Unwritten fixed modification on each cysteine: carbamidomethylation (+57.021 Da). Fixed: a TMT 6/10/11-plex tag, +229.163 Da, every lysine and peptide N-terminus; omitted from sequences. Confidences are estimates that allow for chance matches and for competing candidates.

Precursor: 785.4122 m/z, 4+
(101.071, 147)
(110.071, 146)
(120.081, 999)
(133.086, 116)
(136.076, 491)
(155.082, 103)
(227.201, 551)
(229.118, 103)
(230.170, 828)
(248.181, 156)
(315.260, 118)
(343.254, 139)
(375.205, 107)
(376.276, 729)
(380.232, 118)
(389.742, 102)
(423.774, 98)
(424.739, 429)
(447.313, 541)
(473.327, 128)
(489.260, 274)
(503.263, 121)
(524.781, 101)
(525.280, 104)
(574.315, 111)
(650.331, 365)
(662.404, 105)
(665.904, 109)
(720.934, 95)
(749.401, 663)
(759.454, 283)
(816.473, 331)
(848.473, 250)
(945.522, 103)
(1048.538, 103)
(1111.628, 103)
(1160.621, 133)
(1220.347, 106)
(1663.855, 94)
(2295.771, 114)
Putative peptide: SADFVVEAVGDNVGTLGFSVEGPSQAK (prob. 90%)
Mods: only the fixed ones | Elemental formula: C133[13C]8H222N32[15N]2O46 | Monoisotopic mass: 3137.6287 Da | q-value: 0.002 | Source protein: Filamin A (flna, I3KN85) | Stretches of unproven order: S1-D3, E7-A8, V9-V20, S24-Q25
Labelled peaks: immonium F (120.081), whole tag (230.170), y1+ (376.276), b5+ (749.401), y2+ (447.313), b4+ (650.331), y6+ (816.473), y5+ (759.454), b6+ (848.473), immonium Q (101.071), b3+ (503.263), y5++ (380.232), y4+ (662.404), y7+ (945.522), int. VE (229.118), int. GP (155.082), b8+ (1048.538)

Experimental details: The sample under study is from Oreochromis niloticus niloticus. The sample: fraction: 10. Proteins were subjected to digestion with trypsin. Fragment spectra were generated by HCD and measured on Q Exactive.